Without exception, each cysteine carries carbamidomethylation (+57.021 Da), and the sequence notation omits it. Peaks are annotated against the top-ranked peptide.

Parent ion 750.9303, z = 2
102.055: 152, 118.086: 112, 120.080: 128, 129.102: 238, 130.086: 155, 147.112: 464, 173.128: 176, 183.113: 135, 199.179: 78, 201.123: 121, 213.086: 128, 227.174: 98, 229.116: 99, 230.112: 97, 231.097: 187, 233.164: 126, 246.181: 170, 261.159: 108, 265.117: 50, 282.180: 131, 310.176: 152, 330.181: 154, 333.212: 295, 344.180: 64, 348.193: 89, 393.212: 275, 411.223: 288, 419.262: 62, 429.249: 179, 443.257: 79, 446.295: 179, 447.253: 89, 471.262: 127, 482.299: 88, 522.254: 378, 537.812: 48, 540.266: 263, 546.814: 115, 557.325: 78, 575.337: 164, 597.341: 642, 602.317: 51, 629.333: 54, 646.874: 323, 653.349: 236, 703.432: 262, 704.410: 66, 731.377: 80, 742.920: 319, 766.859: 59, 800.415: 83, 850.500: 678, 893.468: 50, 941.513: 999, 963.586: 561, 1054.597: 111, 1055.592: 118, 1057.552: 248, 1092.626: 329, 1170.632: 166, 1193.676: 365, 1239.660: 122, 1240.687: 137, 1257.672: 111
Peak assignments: 731.38 y7+ | 941.51 y9+ +PL | 471.26 y9++ | 1054.60 y10+ +L | 1240.69 y12+ +SV | 261.16 b2+ +FL | 348.19 b3+ +S | 447.25 b4+ +V | 330.18 b3-H2O+ | 429.25 b4-H2O+ | 233.16 a2+ | 419.26 a4+ | 120.08 imm F | 1055.59 y10+ 13C
Putative peptide: FLSVLPLGGNNITR (90%)
Formula: C68H113N19O19
Theoretical neutral mass: 1499.8460 Da
Precursor error: +0.0 ppm
Intensity explained: 20%
Backbone bonds with an ion: 5 of 13
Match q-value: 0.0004
Residues the ladder does not order: F1-L2, P6-L7, G8-R14

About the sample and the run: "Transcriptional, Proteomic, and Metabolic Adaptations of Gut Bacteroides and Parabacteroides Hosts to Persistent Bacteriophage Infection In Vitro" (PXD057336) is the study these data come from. Protease for the digest: trypsin. The instrument in this experiment was Orbitrap Exploris 480; ions were fragmented by HCD.